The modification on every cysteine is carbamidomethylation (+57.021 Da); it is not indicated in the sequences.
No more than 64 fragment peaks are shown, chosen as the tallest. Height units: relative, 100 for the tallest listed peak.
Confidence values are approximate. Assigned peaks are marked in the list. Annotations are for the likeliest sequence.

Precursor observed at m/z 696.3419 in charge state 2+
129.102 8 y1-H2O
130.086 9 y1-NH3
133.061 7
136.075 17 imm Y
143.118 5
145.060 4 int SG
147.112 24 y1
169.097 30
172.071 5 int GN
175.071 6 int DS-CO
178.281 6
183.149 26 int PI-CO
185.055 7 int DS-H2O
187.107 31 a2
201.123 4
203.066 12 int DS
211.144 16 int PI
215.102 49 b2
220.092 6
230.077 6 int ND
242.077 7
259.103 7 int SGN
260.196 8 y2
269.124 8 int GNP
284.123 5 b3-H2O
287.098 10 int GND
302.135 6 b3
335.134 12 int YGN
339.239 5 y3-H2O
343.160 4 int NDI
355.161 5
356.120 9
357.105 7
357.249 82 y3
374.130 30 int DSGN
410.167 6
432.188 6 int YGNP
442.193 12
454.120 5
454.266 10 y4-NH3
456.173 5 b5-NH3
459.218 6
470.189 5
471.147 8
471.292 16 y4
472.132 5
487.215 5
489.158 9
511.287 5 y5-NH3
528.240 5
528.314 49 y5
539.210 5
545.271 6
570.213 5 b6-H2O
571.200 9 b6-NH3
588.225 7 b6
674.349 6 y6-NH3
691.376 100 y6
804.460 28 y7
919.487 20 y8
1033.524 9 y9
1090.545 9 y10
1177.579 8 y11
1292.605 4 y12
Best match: VDSGNDIYGNPIK [0.99]
Modifications: none
Molecular formula: C60H94N16O22
Explained intensity: 81%
Cleavages seen: 12 of 12
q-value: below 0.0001
Protein: Metalloproteinase inhibitor 2 (TIMP2, P16035)
Protein positions: 55-67
Cleavage: one end was not made by the enzyme
Stretches of unproven order: none

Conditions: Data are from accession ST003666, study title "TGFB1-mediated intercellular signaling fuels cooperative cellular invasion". The sample was obtained from Homo sapiens. Experimental condition: material: conditioned medium; strain: leader subpopulation. Protease used: trypsin. Instrument: Thermo Orbitrap Fusion Lumos Tribrid, HCD.